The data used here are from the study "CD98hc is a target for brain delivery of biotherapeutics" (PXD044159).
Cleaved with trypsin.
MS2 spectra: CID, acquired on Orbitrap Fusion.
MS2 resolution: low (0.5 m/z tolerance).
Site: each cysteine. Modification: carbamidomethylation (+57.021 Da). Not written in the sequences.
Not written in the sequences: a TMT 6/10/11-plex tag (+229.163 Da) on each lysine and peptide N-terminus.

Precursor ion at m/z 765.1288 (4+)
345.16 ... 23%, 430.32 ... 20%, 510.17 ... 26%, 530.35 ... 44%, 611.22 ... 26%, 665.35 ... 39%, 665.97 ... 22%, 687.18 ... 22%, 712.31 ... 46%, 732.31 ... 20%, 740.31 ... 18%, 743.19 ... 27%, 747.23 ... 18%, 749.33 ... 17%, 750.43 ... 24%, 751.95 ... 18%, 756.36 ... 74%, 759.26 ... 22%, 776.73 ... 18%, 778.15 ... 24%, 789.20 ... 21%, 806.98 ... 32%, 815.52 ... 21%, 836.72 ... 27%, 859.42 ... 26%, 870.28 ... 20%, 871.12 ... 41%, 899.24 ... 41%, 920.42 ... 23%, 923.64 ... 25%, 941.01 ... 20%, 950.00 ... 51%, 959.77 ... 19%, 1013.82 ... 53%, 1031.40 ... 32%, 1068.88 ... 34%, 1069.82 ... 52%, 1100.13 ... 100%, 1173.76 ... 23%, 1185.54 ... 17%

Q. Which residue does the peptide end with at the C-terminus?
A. R, that is, arginine.

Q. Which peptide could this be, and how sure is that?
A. LQTDQAEASRPQWGTQGDFTTTHPR
Estimated confidence: very high

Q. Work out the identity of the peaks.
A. 1100.13 b18(2+) | 1013.82 b16(2+) | 950.00 b15(2+) | 712.31 y6 | 871.12 b13(2+) | 899.24 b14(2+) | 665.35 b10(2+) | 1031.40 y9 | 611.22 y5 | 510.17 y4 | 859.42 y7 | 778.15 b12(2+) | 1173.76 b19(2+) | 687.18 b4 | 815.52 b5 | 430.32 y7(2+) | 941.01 b15-H2O(2+)

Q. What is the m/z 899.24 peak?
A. The peak at m/z 899.24 belongs to b14(2+), i.e. the first 14 residues (LQTDQAEASRPQWG), charge 2+.

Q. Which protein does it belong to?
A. Calcium-dependent secretion activator 2 (CADPS2, Q86UW7), residues 397 to 421.

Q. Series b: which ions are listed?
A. b4, b5, b10, b12, b13, b14, b15, b16, b18 and b19.